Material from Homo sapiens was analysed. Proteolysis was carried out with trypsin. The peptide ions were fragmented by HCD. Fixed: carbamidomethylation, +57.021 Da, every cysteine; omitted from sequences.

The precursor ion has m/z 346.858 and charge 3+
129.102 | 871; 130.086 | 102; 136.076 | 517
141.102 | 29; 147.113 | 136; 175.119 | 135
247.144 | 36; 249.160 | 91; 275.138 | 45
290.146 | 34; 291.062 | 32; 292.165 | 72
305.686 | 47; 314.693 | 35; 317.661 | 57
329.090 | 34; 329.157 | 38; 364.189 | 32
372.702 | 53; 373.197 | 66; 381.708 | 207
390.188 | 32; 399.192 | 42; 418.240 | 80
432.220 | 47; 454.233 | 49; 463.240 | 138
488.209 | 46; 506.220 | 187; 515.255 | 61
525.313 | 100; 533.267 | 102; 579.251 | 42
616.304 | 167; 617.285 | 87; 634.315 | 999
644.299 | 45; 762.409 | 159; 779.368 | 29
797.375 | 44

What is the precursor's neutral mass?
1037.552 Da, from (m/z − 1.00728) × 3.

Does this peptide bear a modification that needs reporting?
No modification to report.

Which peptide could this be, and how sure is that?
IYKTDRDK
Conf.: 99%

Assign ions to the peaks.
129.10 y1-H2O; 130.09 y1-NH3; 136.08 Y immonium; 147.11 y1; 249.16 a2; 292.17 internal YK; 317.66 y5++; 372.70 y6-H2O++; 373.20 y6-NH3++; 381.71 y6++; 418.24 y3; 454.23 y7-H2O++; 463.24 y7++; 488.21 internal TDRD; 515.26 y4-H2O; 533.27 y4; 616.30 y5-H2O; 617.29 y5-NH3; 634.32 y5; 762.41 y6